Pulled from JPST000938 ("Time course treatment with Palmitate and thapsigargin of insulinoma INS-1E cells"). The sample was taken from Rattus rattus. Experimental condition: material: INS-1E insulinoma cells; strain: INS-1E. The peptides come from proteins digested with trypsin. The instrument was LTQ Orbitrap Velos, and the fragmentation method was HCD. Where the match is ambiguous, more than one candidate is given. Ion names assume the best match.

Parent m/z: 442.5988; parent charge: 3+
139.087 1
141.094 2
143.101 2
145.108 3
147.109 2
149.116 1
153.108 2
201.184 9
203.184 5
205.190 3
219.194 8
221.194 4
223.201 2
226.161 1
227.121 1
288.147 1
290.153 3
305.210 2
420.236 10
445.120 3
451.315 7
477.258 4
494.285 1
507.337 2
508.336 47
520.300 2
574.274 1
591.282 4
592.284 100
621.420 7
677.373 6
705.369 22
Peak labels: y1 at 451.315, y1 2+ at 226.161, y2 at 508.336, y3 at 621.420, b1 at 420.236, b2 at 477.258, b3 at 592.284, b4 at 705.369, b3-H2O at 574.274, a4 at 677.373, whole tag at 305.210
Sequence: [iTRAQ8plex]-DGDILGK[iTRAQ8plex] (99%)
Modifications: an iTRAQ 8-plex tag on the N-terminus and an iTRAQ 8-plex tag on K7; Elemental formula: C44[13C]14H100N14[15N]2O18; Theoretical neutral mass: 1324.7812 Da; Mass error: -5.0 ppm; Matched intensity: 77%; Cleavages seen: 6 of 6; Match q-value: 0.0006; Neutral mass: 1324.775 Da